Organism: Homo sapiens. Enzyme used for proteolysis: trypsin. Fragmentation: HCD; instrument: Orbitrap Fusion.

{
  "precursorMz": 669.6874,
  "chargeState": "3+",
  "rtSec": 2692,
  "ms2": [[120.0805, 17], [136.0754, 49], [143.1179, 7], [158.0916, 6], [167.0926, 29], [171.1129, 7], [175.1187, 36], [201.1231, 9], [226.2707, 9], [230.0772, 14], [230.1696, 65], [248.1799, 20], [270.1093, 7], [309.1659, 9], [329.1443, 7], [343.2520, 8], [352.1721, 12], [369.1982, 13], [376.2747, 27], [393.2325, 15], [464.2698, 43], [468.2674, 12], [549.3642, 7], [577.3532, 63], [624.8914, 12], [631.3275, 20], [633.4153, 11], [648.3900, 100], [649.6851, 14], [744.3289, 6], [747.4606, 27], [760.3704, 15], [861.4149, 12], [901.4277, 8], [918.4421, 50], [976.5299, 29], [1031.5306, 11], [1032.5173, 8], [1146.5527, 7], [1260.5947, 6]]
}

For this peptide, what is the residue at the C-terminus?
Arginine, i.e. R.

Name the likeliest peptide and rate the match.
(tmt)-YAIAVNDLGTEYVH(cam)R (0.90)

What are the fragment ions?
175.1187 is y1 | 369.1982 is y2 | 468.2674 is y3 | 631.3275 is y4 | 760.3704 is y5 | 861.4149 is y6 | 918.4421 is y7 | 1031.5306 is y8 | 1146.5527 is y9 | 1260.5947 is y10 | 393.2325 is b1 | 464.2698 is b2 | 577.3532 is b3 | 648.3900 is b4 | 747.4606 is b5 | 976.5299 is b7 | 158.0916 is y1-NH3 | 352.1721 is y2-NH3 | 549.3642 is a3 | 143.1179 is internal AV-CO | 171.1129 is internal AV | 230.0772 is internal ND | 329.1443 is internal VND | 136.0754 is imm. Y | 230.1696 is intact tag

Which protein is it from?
Glutaminase kidney isoform, mitochondrial (GLS, O94925), residues 293 to 307.

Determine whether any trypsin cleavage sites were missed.
No site was missed.

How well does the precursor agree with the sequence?
The deviation from the calculated m/z of 669.6881 is -1.0 ppm.

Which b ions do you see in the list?
b1, b2, b3, b4, b5 and b7.